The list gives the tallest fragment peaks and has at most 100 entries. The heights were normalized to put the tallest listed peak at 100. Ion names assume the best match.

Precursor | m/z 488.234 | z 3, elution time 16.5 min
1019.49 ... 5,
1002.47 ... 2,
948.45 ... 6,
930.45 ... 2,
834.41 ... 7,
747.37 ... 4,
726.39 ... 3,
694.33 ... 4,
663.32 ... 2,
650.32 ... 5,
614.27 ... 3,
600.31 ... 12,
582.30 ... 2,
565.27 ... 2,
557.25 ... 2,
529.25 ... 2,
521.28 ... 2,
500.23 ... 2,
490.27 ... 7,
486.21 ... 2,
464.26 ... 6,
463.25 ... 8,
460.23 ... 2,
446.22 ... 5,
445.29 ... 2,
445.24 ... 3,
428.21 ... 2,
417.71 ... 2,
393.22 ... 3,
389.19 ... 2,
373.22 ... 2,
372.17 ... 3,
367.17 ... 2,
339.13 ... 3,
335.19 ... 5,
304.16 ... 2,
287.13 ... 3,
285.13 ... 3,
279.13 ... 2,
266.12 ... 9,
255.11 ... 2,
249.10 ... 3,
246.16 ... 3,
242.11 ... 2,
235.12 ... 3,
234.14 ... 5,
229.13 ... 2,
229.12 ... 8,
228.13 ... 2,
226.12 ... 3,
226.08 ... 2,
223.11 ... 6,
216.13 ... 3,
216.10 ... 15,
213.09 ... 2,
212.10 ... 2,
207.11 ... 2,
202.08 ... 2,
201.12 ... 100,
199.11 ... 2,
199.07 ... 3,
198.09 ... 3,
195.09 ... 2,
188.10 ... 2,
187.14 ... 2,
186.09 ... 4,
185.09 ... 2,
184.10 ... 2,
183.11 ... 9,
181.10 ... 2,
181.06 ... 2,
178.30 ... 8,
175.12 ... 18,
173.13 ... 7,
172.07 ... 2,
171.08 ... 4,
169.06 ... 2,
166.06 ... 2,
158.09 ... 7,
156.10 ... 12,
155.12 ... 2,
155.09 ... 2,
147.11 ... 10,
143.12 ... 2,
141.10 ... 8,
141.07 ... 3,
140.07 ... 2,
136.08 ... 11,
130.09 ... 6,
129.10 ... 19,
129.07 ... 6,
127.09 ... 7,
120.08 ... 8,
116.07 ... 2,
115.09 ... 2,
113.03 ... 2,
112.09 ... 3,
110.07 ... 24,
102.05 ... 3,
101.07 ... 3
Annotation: 147.11 y1, 234.14 y2, 335.19 y3, 463.25 y4, 600.31 y5, 747.37 y6, 834.41 y7, 417.71 y7^2, 948.45 y8, 1019.49 y9, 229.12 b2, 129.10 y1-H2O, 130.09 y1-NH3, 216.13 y2-H2O, 445.24 y4-H2O, 446.22 y4-NH3, 582.30 y5-H2O, 930.45 y8-H2O, 1002.47 y9-NH3, 201.12 a2, 158.09 internal-NA-CO, 186.09 internal-NA, 188.10 internal-TN-CO, 198.09 internal-TN-H2O, 202.08 internal-NS, 216.10 internal-TN, 266.12 internal-HQ, 285.13 internal-FH, 287.13 internal-TNA, 367.17 internal-HQT, 372.17 internal-SFH, 486.21 internal-NSFH, 500.23 internal-SFHQ, 101.07 imm(Q), 110.07 imm(H), 120.08 imm(F)
Hits:
* DITNANSFHQTSK [very high]
Elemental formula: C61H95N19O23
Theoretical neutral mass: 1461.6848 Da
Share of listed intensity explained: 58%
Bond coverage: 10 of 12
Protein match: Rab6 (O3P69_007569, A0AAW0UXT0)
Residues: 94-106
Organism: Scylla paramamosain
Observed mass: 1461.680 Da

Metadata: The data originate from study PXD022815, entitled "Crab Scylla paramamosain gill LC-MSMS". The sample derives from Scylla paramamosain. Peptides were generated by digestion with trypsin. Instrument: Orbitrap Fusion Lumos; fragmentation: HCD.